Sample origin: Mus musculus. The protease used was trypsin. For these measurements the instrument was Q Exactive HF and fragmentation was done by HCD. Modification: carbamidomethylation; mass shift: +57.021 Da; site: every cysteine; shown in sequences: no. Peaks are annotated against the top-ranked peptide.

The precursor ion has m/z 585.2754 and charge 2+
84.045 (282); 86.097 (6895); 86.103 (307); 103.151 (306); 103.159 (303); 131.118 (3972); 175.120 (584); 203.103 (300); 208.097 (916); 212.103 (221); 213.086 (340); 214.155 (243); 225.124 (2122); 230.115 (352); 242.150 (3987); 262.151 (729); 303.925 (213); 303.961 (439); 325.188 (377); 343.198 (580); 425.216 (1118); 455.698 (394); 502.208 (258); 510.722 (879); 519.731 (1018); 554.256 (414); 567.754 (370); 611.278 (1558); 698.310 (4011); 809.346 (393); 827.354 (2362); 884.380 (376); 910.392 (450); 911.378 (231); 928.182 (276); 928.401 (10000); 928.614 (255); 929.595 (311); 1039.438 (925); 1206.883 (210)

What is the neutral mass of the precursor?
Neutral mass: 1168.536 Da; formula: (m/z − 1.00728) × 2.

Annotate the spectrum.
[(175.120, "y_1"), (262.151, "y_2"), (425.216, "y_3"), (554.256, "y_4"), (611.278, "y_5"), (698.310, "y_6"), (827.354, "y_7"), (928.401, "y_8"), (242.150, "b_2"), (343.198, "b_3"), (809.346, "y_7-H2O"), (910.392, "y_8-H2O"), (911.378, "y_8-NH3"), (455.698, "y_8-H2O 2+"), (1039.438, "y_9-NH3"), (519.731, "y_9-H2O 2+"), (225.124, "b_2-NH3"), (325.188, "b_3-H2O"), (214.155, "a_2"), (212.103, "int. QT-H2O"), (230.115, "int. QT"), (84.045, "imm(E-H2O)"), (86.097, "imm(L/I)")]

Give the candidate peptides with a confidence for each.
LQTESGEYSR
ID confidence: 0.99

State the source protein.
Myosin-1 (Myh1, Q5SX40), residues 1287 to 1296.

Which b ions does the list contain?
b2 and b3.

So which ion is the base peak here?
The m/z 928.401 peak is y_8, meaning the last 8 residues (TESGEYSR), charge 1+.

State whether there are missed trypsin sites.
Zero.